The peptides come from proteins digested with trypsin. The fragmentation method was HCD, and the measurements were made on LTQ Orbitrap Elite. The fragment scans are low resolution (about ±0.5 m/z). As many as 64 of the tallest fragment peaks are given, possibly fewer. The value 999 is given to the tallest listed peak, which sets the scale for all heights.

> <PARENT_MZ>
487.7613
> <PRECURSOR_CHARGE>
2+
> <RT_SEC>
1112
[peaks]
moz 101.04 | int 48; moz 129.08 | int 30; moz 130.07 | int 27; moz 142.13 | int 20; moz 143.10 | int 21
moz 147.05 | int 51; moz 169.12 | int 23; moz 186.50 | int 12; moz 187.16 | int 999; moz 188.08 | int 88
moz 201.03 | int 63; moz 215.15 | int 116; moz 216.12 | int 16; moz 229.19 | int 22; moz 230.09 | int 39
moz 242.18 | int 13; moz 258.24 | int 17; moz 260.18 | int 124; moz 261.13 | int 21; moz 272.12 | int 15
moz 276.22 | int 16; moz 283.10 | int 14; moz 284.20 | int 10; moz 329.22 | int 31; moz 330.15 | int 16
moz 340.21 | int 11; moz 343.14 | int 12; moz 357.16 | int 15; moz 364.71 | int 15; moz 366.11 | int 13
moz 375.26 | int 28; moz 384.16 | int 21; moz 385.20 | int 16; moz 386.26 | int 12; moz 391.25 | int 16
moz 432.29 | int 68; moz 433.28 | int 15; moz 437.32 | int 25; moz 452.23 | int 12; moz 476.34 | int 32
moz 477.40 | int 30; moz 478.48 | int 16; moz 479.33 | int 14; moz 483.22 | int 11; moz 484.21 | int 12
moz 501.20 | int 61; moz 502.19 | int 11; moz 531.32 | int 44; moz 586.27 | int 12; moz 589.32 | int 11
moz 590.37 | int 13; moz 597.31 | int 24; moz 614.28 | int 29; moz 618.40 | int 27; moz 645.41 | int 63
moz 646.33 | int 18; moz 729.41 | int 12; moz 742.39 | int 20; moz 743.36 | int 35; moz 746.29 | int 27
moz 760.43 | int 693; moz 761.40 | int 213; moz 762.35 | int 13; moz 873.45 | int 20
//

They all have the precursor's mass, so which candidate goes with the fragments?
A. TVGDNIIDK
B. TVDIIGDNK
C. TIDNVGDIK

Option C. b and y ions with a match: 6 for A, 7 for B and 11 for C.

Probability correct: 99%
Interpreted peaks:
129.08  y1-H2O
147.05  y1
187.16  a2
215.15  b2
260.18  y2
375.26  y3
432.29  y4
433.28  y4+i
437.32  y8^2
531.32  y5
645.41  y6
646.33  y6+i
742.39  y7-H2O
743.36  y7-NH3
760.43  y7
761.40  y7+i